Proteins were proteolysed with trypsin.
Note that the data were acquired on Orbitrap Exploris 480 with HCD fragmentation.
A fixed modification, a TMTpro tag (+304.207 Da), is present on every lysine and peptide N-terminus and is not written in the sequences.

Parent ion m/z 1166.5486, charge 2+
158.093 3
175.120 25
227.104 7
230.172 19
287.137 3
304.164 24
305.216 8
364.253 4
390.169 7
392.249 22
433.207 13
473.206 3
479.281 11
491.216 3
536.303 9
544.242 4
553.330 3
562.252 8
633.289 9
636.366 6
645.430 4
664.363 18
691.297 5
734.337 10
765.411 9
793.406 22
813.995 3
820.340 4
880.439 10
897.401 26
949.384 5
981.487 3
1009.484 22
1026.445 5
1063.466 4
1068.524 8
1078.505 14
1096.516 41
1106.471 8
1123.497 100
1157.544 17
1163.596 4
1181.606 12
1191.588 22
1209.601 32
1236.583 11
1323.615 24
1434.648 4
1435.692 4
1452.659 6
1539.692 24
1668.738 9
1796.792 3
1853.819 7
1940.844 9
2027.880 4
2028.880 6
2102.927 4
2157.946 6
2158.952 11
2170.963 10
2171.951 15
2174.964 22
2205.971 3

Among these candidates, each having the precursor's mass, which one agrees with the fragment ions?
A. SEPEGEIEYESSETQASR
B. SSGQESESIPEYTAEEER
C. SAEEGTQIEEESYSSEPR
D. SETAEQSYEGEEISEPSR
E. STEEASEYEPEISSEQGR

B, peptide SSGQESESIPEYTAEEER.

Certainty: near certain
Peak labels:
mz,ion
1123.497,y9
1096.516,b8
1209.601,b9
897.401,y7
175.120,y1
1539.692,y13
304.164,y2
1323.615,y11
1009.484,b7
793.406,b5
1191.588,b9-H2O
392.249,b1
664.363,b4
1157.544,precursor-H2O^2+
1078.505,b8-H2O
433.207,y3
1181.606,a9
1236.583,y10
479.281,b2
734.337,y6
880.439,b6
1940.844,y17
633.289,y5
765.411,a5
536.303,b3
1668.738,y14
305.216,tag ion
1068.524,a8
562.252,y4
1106.471,y9-NH3
227.104,internal PE
390.169,internal PEY
1853.819,y16
636.366,a4
1452.659,y12
691.297,internal PEYTAE
1026.445,y8
1435.692,b11
364.253,a1
544.242,y4-H2O
1434.648,y12-H2O
491.216,internal PEYT
158.093,y1-NH3
981.487,a7
1796.792,y15
287.137,y2-NH3